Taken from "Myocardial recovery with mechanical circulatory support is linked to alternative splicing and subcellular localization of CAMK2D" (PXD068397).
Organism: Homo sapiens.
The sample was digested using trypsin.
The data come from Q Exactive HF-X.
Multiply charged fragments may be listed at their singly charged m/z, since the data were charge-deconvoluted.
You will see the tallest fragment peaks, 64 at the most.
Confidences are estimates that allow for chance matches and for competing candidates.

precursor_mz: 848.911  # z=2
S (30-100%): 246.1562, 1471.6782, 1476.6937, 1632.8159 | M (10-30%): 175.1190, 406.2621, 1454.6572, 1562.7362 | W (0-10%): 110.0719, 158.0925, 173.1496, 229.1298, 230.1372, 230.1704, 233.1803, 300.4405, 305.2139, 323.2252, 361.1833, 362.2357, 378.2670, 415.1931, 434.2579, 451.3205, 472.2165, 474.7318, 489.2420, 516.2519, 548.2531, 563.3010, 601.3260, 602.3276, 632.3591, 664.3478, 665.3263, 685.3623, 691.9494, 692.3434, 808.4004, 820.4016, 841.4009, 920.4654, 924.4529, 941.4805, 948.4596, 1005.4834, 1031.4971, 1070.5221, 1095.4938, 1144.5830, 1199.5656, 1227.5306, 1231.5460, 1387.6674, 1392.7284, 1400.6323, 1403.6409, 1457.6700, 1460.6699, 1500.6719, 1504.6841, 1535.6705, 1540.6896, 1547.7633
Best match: (tmtpro)-EEEQQM(ox)LQDAR - 0.99
Modified residues: a TMTpro tag on the N-terminus and oxidation on M6; Chemical formula: C62[13C]7H114N18[15N]2O27S; Monoisotopic mass: 1695.8059 Da; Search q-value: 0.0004; Protein match: Protein phosphatase 1 regulatory subunit 12B (PPP1R12B, O60237); Protein positions: 190-200; Neutral mass: 1695.807 Da; Order not fixed by the main ion series: none
Peak labels:
y1: 175.12
y2: 246.16
y3: 361.18
y4: 489.24
y5: 602.33
y8: 1005.48
b1: 434.26
b2: 563.30
b3: 692.34
b4: 820.40
b5: 948.46
b6: 1095.49
y1-NH3: 158.09
y2-NH3: 229.13
y4-NH3: 472.22
y6-CH4SO: 685.36
y8-CH4SO: 941.48
y9-CH4SO: 1070.52
y10-CH4SO: 1199.57
b6-CH4SO: 1031.50
b7-CH4SO: 1144.58
b9-CH4SO: 1387.67
b10-H2O: 1504.68
a1: 406.26
a3: 664.35
a5: 920.47
tag ion: 305.21